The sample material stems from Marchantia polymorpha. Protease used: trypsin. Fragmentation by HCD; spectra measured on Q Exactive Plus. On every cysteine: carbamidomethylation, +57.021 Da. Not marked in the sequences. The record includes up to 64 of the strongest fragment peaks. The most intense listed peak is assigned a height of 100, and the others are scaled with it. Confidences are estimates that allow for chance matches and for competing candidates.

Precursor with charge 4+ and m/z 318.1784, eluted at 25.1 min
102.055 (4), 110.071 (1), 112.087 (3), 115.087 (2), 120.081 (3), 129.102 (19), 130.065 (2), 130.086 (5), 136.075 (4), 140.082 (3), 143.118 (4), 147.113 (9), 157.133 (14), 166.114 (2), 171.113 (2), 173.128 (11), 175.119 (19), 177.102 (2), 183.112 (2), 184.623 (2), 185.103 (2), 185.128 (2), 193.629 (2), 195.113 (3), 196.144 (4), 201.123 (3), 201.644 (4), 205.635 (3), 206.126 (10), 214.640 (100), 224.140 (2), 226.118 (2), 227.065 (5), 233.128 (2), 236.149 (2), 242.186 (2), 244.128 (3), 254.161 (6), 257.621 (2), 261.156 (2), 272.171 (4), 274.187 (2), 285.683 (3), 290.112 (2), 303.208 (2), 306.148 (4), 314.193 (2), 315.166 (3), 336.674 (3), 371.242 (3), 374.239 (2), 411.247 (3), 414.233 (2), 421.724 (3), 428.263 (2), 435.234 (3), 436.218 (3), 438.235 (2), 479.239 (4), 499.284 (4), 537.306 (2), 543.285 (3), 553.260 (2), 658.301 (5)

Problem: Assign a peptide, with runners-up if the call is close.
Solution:
- AIKDAVEDPRR, 0.99

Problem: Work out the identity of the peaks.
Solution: Imm-E = 102.055; Imm-R-NH3 = 112.087; int. AV-CO = 143.118; a2 = 157.133; y2(2+) = 166.114; int. AV = 171.113; y1 = 175.119; b2 = 185.128; y3-NH3(2+) = 206.126; y3(2+) = 214.640; int. IK = 242.186; int. KD = 244.128; int. PR = 254.161; y2-NH3 = 314.193; int. KDA = 315.166; y5(2+) = 336.674; y3-NH3 = 411.247; int. KDAV = 414.233; y8(2+) = 479.239; b5 = 499.284; y9(2+) = 543.285

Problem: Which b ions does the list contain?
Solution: b2 and b5.

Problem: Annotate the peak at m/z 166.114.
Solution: It is y2(2+) at m/z 166.114: the last 2 residues (RR), charge 2+.

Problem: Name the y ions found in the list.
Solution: y1, y2, y3, y5, y8 and y9.

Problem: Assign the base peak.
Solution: m/z 214.640 = y3(2+); the last 3 residues (PRR), charge 2+.